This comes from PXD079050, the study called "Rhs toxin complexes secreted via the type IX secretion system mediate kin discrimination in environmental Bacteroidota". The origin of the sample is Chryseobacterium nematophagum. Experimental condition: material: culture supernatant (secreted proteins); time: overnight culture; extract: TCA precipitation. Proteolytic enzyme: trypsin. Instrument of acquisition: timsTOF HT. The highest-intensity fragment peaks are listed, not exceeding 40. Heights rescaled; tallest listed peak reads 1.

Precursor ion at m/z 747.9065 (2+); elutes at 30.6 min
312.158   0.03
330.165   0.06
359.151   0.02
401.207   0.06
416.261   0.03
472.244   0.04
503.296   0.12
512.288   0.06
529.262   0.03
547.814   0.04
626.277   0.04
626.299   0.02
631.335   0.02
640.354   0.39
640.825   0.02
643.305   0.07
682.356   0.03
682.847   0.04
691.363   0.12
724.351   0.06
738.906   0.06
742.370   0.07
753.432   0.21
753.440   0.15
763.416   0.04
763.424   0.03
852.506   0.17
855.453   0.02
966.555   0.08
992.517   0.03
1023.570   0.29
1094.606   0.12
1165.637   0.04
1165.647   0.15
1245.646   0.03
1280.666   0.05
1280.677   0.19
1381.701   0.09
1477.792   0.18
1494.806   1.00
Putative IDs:
1. ITDAAGNVIHSAVAR (confidence 0.99)
PTMs: none; Elemental formula: C63H107N21O21; Monoisotopic mass: 1493.7950 Da; Precursor mass error: +2.3 ppm; Neutral mass: 1493.798 Da; Stretches of unproven order: A12-R15
Explained peaks:
b3-H2O 312.16
b3 330.17
b4 401.21
y4 416.26
b5 472.24
y5 503.30
y10(2+) 512.29
b6 529.26
y11(2+) 547.81
b7-NH3 626.28
y6 640.35
b7 643.31
y14-H2O(2+) 682.36
y14-NH3(2+) 682.85
y14(2+) 691.36
b8-H2O 724.35
precursor-H2O(2+) 738.91
b8 742.37
y7 753.44
y8 852.51
b9 855.45
y9 966.56
b10 992.52
y10 1023.57
y11 1094.61
y12 1165.65
y13 1280.67
y14 1381.70
precursor 1494.81